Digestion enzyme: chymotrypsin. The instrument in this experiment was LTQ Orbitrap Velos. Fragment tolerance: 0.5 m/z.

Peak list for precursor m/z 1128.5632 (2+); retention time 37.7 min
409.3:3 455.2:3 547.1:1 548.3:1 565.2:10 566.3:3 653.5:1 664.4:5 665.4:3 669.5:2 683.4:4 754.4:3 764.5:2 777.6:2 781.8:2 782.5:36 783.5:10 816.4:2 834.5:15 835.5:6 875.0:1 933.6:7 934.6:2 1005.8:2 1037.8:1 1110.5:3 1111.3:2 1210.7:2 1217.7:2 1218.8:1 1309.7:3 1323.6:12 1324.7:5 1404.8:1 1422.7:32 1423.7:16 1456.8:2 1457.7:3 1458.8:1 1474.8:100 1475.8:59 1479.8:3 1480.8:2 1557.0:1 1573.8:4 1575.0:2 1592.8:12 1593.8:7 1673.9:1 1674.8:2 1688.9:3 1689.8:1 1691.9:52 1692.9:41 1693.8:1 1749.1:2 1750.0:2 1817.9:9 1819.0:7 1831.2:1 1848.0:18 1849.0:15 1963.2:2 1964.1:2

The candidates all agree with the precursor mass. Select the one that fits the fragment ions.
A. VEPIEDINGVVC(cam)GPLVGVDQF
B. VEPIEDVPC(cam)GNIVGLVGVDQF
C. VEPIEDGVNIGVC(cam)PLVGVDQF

Answer: B
Matches (b and y ions) = 14 for A, 22 for B and 14 for C.

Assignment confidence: 99%
Peak labels:
ion	m/z
y3	409.3
y5	565.2
y5 isotope	566.3
y6	664.4
b6	683.4
a7	754.4
b7-H2O	764.5
b7	782.5
b7 isotope	783.5
y8-H2O	816.4
y8	834.5
y8 isotope	835.5
y9	933.6
y9 isotope	934.6
b12	1323.6
b12 isotope	1324.7
b13	1422.7
b13 isotope	1423.7
y14-H2O	1456.8
y14-NH3	1457.7
y14-NH3 isotope	1458.8
y14	1474.8
y14 isotope	1475.8
b14	1479.8
b14 isotope	1480.8
y15	1573.8
b15	1592.8
b15 isotope	1593.8
b16-H2O	1673.9
b16-NH3	1674.8
y16	1688.9
y16 isotope	1689.8
b16	1691.9
b16 isotope	1692.9
y17	1817.9
y17 isotope	1819.0
b18	1848.0
b18 isotope	1849.0